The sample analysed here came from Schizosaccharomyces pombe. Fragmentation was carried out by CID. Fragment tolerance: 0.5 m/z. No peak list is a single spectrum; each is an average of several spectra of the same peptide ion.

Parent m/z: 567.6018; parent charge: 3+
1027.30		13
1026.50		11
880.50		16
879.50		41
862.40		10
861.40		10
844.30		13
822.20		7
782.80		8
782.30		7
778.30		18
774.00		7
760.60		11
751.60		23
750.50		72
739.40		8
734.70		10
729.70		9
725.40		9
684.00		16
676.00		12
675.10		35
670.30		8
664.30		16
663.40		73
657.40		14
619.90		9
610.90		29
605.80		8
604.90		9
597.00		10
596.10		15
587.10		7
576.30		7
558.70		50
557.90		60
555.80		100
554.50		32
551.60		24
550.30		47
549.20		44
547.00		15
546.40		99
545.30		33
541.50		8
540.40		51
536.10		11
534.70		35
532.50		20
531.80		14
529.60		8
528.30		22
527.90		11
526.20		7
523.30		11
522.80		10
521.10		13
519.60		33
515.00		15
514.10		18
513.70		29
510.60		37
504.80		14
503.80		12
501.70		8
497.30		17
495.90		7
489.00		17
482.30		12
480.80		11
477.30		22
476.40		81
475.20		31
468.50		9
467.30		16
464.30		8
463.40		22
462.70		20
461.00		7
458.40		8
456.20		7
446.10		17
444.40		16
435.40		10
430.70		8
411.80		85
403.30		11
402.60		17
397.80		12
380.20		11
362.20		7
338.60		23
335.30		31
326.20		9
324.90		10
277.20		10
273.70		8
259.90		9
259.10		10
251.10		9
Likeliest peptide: HSHIAEM(+15.99)ESSLQTSK
Chance of being right: 98%
Mods: oxidation on M7; Elemental formula: C69H113N21O27S; Source protein: Structural maintenance of chromosomes protein 2 (cut14, P41003); Location: 257-271; Protein's organism: Schizosaccharomyces pombe; Residues whose order the peaks leave open: S2-H3, S14-K15
Interpreted peaks:
335.30: y3
463.40: y4
576.30: y5
663.40: y6
750.50: y7
879.50: y8
1026.50: y9
514.10: y9^2+
670.30: y12^2+
782.80: y14^2+
362.20: b3
475.20: b4
546.40: b5
273.70: b5^2+
411.80: b7^2+
476.40: b8^2+
619.90: b11^2+
684.00: b12^2+
734.70: b13^2+
528.30: b5-18
657.40: b6-18
554.50: b10-18^2+
464.30: y4 isotope
664.30: y6 isotope
751.60: y7 isotope
880.50: y8 isotope